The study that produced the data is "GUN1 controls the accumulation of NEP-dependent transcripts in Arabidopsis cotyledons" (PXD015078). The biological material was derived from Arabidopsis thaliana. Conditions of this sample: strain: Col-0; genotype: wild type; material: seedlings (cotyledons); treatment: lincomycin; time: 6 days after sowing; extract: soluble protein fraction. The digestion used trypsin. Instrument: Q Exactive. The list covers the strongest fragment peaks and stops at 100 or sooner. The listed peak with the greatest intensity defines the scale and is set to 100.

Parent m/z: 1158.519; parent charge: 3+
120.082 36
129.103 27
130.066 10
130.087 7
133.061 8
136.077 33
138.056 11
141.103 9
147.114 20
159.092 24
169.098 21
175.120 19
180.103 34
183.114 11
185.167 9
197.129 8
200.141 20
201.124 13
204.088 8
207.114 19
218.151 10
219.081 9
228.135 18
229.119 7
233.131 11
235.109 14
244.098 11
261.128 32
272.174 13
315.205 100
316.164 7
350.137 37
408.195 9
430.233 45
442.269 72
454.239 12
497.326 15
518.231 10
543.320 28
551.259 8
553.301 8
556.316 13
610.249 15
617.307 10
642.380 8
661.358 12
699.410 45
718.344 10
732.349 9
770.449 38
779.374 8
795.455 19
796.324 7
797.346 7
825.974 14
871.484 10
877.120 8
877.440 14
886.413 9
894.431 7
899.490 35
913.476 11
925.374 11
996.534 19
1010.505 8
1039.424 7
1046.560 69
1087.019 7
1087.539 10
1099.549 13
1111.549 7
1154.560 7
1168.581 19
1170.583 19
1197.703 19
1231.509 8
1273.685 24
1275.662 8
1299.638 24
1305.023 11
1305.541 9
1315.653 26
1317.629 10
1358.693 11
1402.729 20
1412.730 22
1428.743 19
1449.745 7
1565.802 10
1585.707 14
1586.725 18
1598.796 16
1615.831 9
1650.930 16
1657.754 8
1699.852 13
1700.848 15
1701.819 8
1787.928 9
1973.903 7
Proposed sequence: IM[+15.9949]FSDWENGYNAM[+15.9949]TDTYENLFEAGVIDPAK - 0.99
Chemical formula: C154H221N35O53S2; Monoisotopic mass: 3472.5115 Da; Matched intensity: 45%; Bonds covered: 19 of 29; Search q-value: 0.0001; Precursor neutral mass: 3472.535 Da; Order not shown by the fragments: I1-M2, S4-D5, G9-T16, N19-L20
Assignments: 147.114 -> y1 | 218.151 -> y2 | 315.205 -> y3 | 430.233 -> y4 | 543.320 -> y5 | 642.380 -> y6 | 699.410 -> y7 | 770.449 -> y8 | 899.490 -> y9 | 1046.560 -> y10 | 1273.685 -> y12 | 1402.729 -> y13 | 1565.802 -> y14 | 261.128 -> b2 | 408.195 -> b3 | 610.249 -> b5 | 796.324 -> b6 | 925.374 -> b7 | 1039.424 -> b8 | 129.103 -> y1-18 | 130.087 -> y1-17 | 200.141 -> y2-18 | 201.124 -> y2-17 | 197.129 -> b2-64 | 233.131 -> a2 | 228.135 -> internal-AGV | 350.137 -> internal-FSD | 120.082 -> imm F | 136.077 -> imm Y | 159.092 -> imm W